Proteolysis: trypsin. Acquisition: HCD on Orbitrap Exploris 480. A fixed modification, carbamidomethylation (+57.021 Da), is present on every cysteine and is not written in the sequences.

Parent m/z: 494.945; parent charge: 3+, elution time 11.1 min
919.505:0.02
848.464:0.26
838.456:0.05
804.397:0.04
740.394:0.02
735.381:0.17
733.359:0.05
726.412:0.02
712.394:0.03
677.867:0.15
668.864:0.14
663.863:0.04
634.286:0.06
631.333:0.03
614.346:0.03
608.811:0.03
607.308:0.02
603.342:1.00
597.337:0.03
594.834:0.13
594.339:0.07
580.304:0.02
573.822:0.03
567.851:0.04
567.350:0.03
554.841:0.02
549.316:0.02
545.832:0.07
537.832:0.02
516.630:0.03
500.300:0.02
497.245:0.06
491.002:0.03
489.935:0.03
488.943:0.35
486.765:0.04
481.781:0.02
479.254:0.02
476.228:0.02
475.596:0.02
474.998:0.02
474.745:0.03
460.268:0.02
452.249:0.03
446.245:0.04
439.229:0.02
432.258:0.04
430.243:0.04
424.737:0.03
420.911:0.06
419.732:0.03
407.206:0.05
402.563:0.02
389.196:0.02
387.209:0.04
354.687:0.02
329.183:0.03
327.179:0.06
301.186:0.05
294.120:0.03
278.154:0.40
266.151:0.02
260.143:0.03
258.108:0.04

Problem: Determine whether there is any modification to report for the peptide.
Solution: No reportable modification.

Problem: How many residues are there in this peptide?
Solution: 12 residues.

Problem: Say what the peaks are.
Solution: 278.154 -> y(2) | 663.863 -> y(11)^2 | 497.245 -> b(4) | 327.179 -> b(5)^2 | 481.781 -> b(8)^2 | 545.832 -> b(9)^2 | 603.342 -> b(10)^2 | 668.864 -> b(11)^2 | 260.143 -> y(2)-H2O | 735.381 -> b(6)-NH3 | 594.339 -> b(10)-H2O^2 | 594.834 -> b(10)-NH3^2 | 488.943 -> precursor-H2O^3

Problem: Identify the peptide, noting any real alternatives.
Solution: RPQDRVPLKDMK
Probability correct: 0.99
Other candidates: nothing close
Further peaks fit a co-eluting peptide: DAAVM(+15.99)DAPGK (2+, m/z 495.73): 258.108 -> b(3) | 301.186 -> y(3) | 634.286 -> y(6) | 733.359 -> y(7) | 804.397 -> y(8)